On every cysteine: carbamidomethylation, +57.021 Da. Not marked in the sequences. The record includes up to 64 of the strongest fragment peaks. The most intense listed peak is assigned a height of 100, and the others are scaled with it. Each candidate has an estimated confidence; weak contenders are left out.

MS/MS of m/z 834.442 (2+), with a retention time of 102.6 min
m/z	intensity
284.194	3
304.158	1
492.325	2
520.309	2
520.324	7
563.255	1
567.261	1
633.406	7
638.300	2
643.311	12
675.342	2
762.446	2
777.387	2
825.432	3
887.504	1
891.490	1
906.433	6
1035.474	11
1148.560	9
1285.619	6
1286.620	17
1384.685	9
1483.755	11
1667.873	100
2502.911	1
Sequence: AIVVHLEETICVER (confident, 99%)
Theoretical neutral mass: 1666.8712 Da
Intensity explained: 88%
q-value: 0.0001
Precursor neutral mass: 1666.869 Da
Marked peaks: 284.194 is b3, 304.158 is y2, 492.325 is a5, 520.324 is b5, 563.255 is y4, 633.406 is b6, 643.311 is y10++, 762.446 is b7, 777.387 is y6, 825.432 is precursor-H2O++, 891.490 is b8, 906.433 is y7, 1035.474 is y8, 1148.560 is y9, 1285.619 is y10, 1384.685 is y11, 1483.755 is y12, 1667.873 is precursor

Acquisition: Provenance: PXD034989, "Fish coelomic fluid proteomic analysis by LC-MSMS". enzyme=trypsin. Spectra from timsTOF Pro.